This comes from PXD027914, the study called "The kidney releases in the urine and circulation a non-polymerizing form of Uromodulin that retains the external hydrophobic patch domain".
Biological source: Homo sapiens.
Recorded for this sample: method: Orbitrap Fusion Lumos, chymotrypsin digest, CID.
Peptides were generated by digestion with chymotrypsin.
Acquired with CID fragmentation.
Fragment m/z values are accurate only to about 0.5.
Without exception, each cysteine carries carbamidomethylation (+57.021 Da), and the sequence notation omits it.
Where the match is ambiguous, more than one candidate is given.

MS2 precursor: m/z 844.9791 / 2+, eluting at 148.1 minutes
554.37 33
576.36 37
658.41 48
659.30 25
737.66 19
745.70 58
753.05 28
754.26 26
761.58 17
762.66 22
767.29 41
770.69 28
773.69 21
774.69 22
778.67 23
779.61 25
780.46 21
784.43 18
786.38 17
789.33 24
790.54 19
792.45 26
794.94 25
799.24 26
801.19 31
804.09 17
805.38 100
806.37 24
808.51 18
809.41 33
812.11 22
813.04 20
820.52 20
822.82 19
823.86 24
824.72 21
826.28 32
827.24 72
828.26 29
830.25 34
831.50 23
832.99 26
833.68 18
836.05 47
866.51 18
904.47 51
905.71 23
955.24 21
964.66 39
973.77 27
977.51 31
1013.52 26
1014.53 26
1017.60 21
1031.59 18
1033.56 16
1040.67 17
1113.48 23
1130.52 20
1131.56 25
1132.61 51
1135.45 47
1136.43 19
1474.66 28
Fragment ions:
y6	658.41
y7 +F	805.38
y8 +V	904.47
y9 +I	1017.60
y10 +D	1132.61
b10	1031.59
b9-H2O	866.51
b10-H2O	1013.52
precursor-H2O²⁺	836.05
y6 isotope	659.30
y7 isotope	806.37
What it could be:
#1 VSIGSIDIVFPDVISK - 0.90
Mods: none; Theoretical neutral mass: 1687.9396 Da; Precursor error: +2.4 ppm; Cleavages seen: 5 of 15; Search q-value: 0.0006; Observed mass: 1687.944 Da